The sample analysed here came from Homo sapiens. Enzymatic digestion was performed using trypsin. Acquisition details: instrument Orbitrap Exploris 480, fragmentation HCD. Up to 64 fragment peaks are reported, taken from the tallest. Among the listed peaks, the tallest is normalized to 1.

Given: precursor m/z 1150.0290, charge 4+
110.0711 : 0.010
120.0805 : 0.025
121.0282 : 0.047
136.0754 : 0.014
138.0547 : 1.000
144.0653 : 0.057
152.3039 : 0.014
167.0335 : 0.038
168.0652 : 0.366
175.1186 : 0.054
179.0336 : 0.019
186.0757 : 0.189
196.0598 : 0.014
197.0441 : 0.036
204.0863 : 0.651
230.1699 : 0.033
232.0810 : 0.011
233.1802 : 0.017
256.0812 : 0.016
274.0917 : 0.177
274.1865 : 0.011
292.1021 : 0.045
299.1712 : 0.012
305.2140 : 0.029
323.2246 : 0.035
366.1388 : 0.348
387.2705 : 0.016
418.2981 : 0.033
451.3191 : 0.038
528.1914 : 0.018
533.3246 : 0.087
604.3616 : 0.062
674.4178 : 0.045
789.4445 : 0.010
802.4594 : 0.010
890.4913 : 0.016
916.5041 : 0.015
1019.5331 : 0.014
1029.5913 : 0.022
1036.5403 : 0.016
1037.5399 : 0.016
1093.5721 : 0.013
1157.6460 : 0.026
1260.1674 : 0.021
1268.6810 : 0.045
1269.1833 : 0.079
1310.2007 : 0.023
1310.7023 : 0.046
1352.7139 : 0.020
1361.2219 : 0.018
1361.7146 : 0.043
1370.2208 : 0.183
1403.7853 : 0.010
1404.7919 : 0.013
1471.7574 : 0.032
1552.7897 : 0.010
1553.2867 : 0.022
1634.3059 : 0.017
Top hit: (tmtpro)-LDAPTNLQFVNETDSTVLVR carrying about 2061 Da of N-glycan of unsettled composition, probability 0.90
Peaks accounted for: HexNAc fragment oxonium 138.0547; HexNAc oxonium 204.0863; HexNAc-2H2O oxonium 168.0652; HexHexNAc oxonium 366.1388; HexNAc-H2O oxonium 186.0757; Y1++ 1370.2208; b2 533.3246; Y0++ isotope 1269.1833; b3 604.3616; HexNAc fragment oxonium 144.0653; y1 175.1186; Y0++ 1268.6810; y6 674.4178; y12-H2O 1361.7146; b1 418.2981; Y2++ 1471.7574; intact tag 305.2140; b8 1157.6460; F immonium 120.0805; Y3++ isotope 1553.2867; b7 1029.5913; Hex2HexNAc oxonium 528.1914; y8 890.4913; y3 387.2705; b6 916.5041; y9 1019.5331; b10 isotope 1404.7919; y2 274.1865; y7 789.4445; Y3++ 1552.7897; b10 1403.7853; b5 802.4594